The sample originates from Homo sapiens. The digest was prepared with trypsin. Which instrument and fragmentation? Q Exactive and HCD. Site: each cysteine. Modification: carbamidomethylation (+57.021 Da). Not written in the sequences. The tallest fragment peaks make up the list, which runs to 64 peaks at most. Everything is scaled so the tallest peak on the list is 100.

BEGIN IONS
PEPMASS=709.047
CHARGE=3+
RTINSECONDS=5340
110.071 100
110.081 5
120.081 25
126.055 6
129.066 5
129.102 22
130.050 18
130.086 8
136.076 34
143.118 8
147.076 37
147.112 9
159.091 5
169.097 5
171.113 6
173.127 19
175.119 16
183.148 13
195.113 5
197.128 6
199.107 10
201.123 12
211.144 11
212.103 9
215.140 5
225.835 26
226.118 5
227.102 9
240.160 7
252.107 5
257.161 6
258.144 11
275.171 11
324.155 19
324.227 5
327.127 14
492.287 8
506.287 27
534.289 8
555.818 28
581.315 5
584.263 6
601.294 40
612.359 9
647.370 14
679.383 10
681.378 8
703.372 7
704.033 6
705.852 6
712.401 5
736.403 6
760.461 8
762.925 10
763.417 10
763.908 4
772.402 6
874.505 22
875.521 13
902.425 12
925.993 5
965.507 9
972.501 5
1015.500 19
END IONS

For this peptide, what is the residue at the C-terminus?
Lysine, written K.

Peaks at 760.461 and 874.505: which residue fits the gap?
The gap equals 114.044 and corresponds to asparagine (N), which has a residue mass of 114.043.

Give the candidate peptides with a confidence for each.
* PPEPIIINHVISVDPNDQK	0.99

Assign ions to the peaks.
147.112 y1, 275.171 y2, 601.294 y5, 902.425 y8, 1015.500 y9, 195.113 b2, 324.155 b3, 534.289 b5, 647.370 b6, 760.461 b7, 874.505 b8, 506.287 b9++, 555.818 b10++, 612.359 b11++, 762.925 b14++, 925.993 b17++, 129.102 y1-H2O, 130.086 y1-NH3, 257.161 y2-H2O, 258.144 y2-NH3, 584.263 y5-NH3, 703.372 parent-NH3+++, 173.127 int(IS-CO), 183.148 int(PI-CO), 199.107 int(PE-CO), 201.123 int(IS), 211.144 int(PI), 212.103 int(PN), 227.102 int(PE), 252.107 int(NH), 324.227 int(PII), 327.127 int(DPN), 110.071 imm H